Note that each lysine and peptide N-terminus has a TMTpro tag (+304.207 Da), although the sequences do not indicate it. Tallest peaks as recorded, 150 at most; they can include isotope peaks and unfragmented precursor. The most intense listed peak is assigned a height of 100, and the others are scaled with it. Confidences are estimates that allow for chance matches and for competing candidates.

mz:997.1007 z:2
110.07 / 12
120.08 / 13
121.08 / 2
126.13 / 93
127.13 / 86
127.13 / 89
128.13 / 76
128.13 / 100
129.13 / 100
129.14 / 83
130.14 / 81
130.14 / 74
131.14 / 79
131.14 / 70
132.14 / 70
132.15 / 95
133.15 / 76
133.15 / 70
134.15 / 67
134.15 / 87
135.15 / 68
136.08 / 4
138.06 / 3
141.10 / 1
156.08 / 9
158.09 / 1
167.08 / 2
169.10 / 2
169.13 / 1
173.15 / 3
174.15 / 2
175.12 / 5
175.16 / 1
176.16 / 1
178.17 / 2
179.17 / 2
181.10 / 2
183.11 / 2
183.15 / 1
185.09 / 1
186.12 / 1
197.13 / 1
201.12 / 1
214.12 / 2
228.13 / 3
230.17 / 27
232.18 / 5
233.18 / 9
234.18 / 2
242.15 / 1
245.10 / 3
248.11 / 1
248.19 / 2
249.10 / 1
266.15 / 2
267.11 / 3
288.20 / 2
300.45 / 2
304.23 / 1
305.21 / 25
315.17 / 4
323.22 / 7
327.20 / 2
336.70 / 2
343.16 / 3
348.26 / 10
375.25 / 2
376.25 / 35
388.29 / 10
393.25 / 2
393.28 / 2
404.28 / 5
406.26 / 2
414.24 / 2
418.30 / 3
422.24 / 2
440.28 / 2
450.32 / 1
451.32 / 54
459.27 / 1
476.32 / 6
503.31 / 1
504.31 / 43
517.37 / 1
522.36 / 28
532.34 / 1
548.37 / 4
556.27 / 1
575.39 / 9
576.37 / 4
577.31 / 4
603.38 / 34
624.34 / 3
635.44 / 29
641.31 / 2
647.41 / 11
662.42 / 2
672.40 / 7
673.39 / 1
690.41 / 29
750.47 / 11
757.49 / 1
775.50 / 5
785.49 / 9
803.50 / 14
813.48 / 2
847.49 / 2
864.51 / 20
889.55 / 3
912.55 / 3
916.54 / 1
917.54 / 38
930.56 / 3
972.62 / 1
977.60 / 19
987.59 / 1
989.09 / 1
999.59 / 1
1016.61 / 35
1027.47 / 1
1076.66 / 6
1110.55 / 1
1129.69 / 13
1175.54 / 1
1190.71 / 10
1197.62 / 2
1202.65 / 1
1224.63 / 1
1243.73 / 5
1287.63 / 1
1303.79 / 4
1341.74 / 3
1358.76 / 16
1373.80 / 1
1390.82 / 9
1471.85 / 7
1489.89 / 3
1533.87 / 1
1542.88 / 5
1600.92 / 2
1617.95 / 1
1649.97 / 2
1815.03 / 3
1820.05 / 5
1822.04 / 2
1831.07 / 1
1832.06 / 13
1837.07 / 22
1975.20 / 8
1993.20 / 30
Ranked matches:
- AQVSLNVLNDLAK (almost certain, 99%)
Modifications: only the fixed ones; Formula: C76[13C]14H155N19[15N]4O26; Share of listed intensity explained: 88%; Bonds covered: 12 of 12; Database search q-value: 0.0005; Protein: Utrophin (UTRN, P46939); Residues: 930-942; Protein's organism: Homo sapiens
Peaks accounted for: 126.13: tag reporter; 127.13: tag reporter; 127.13: tag reporter; 128.13: tag reporter; 128.13: tag reporter; 129.13: tag reporter; 129.14: tag reporter; 130.14: tag reporter; 130.14: tag reporter; 131.14: tag reporter; 131.14: tag reporter; 132.14: tag reporter; 132.15: tag reporter; 133.15: tag reporter; 133.15: tag reporter; 134.15: tag reporter; 134.15: tag reporter; 135.15: tag reporter; 183.11: internal-SL-H2O; 186.12: internal-NV-CO; 201.12: internal-SL; 214.12: internal-NV; 228.13: internal-QV; 305.21: cleaved tag; 315.17: internal-QVS; 327.20: internal-LNV; 343.16: internal-LND; 348.26: a1; 376.25: b1; 414.24: internal-VSLN; 451.32: y1; 476.32: a2; 504.31: b2; 522.36: y2; 575.39: a3; 603.38: b3; 635.44: y3; 662.42: a4; 672.40: b4-H2O; 673.39: b4-NH3; 690.41: b4; 750.47: y4; 775.50: a5; 785.49: b5-H2O; 803.50: b5; 847.49: y5-NH3; 864.51: y5; 889.55: a6; 917.54: b6; 977.60: y6; 999.59: b7-NH3; 1016.61: b7; 1076.66: y7; 1129.69: b8; 1190.71: y8; 1243.73: b9; 1303.79: y9; 1341.74: b10-NH3; 1358.76: b10; 1373.80: y10-NH3; 1390.82: y10; 1471.85: b11; 1489.89: y11; 1542.88: b12; 1600.92: y12-NH3; 1617.95: y12; 1993.20: parent

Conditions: Species: Homo sapiens. The sample was digested using trypsin. The peptides were measured on Q Exactive HF-X. Fragment peaks have been charge-reduced to 1+ wherever their charge could be determined.